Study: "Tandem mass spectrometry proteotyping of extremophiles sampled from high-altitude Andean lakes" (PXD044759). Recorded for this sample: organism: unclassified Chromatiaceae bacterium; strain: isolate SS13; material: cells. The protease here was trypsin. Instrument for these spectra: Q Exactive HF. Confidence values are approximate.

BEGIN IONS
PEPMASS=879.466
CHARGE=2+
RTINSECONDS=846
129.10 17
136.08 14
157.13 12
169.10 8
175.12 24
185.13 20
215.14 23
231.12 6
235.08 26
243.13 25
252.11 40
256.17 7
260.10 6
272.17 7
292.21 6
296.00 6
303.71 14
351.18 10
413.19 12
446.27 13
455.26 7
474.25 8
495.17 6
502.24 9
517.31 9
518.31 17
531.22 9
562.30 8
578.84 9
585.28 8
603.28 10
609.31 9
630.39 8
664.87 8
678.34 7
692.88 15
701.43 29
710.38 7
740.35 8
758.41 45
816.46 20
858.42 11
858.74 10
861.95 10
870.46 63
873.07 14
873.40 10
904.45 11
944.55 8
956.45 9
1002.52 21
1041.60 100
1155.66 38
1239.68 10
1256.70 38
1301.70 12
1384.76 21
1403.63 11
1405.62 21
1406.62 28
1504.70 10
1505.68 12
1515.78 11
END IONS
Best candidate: EIMGATNPKDALAGTLR
Est. probability: 99%
Modifications: none
Chemical formula: C74H128N22O25S
Monoisotopic mass: 1756.9142 Da
Matched intensity: 56%
Bonds covered: 12 of 16
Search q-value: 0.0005
Measured neutral mass: 1756.917 Da
Residues the ladder does not order: E1-I2, G4-A5, G14-L16
Ions assigned: 157.13: AL-CO internal | 175.12: y1 | 185.13: AL internal | 215.14: a2 | 243.13: b2 | 256.17: ALA internal | 413.19: b4-H2O | 446.27: y4 | 502.24: b5 | 517.31: y5 | 585.28: b6-H2O | 603.28: b6 | 630.39: y6 | 692.88: y14++ | 701.43: y7 | 758.41: y15++ | 816.46: y8 | 870.46: precursor-H2O++ | 944.55: y9 | 1041.60: y10 | 1155.66: y11 | 1239.68: y12-NH3 | 1256.70: y12 | 1384.76: y14 | 1515.78: y15